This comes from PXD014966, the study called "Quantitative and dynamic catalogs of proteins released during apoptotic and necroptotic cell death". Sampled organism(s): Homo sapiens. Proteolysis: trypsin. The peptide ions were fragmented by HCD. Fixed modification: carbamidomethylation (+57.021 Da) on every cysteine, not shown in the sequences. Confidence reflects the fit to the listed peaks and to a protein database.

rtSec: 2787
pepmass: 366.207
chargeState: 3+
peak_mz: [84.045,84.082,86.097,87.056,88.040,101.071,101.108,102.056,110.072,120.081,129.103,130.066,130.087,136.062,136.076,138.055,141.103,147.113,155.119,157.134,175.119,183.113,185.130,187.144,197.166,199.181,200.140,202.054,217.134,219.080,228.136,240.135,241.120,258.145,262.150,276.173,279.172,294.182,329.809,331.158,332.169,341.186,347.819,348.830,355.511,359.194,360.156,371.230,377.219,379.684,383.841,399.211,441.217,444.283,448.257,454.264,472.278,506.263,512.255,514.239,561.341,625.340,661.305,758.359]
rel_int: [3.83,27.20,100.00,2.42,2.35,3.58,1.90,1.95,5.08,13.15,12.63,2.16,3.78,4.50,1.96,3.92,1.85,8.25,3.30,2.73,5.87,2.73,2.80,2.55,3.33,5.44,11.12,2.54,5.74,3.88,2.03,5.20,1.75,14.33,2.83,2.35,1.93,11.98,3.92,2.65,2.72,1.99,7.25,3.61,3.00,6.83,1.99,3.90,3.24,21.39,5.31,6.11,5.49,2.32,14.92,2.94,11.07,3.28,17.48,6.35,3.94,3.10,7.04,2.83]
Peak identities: {"y1 +K": 147.113, "y2 +F": 294.182, "y3 +M[Oxidation]": 441.217, "y4 +A": 512.255, "y5 +L": 625.340, "b2 +KE": 258.145, "b3 +T": 359.194, "b4 +L": 472.278, "y1-H2O": 129.103, "y1-NH3": 130.087, "y2-H2O": 276.173, "y3-CH4SO": 377.219, "y4-CH4SO": 448.257, "y5-CH4SO": 561.341, "b2-H2O": 240.135, "b2-NH3": 241.120, "b3-H2O": 341.186, "b4-H2O": 454.264, "a1": 101.108, "a4": 444.283, "LA-CO internal": 157.134, "LA internal": 185.130, "AM[Oxidation] internal": 219.080, "Imm-E-H2O": 84.045, "Imm-K-NH3": 84.082, "Imm-L/I": 86.097, "Imm-E": 102.056, "Imm-F": 120.081}
Top hit: KETLLAM[Oxidation]FK, 99%
Mods: oxidation on M7
Formula: C50H85N11O14S
Matched intensity: 65%
Cleavages seen: 7 of 8
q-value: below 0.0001
Source protein: Threonine--tRNA ligase 1, cytoplasmic (TARS1, P26639)
Neutral mass: 1095.599 Da
Residues the ladder does not order: K1-E2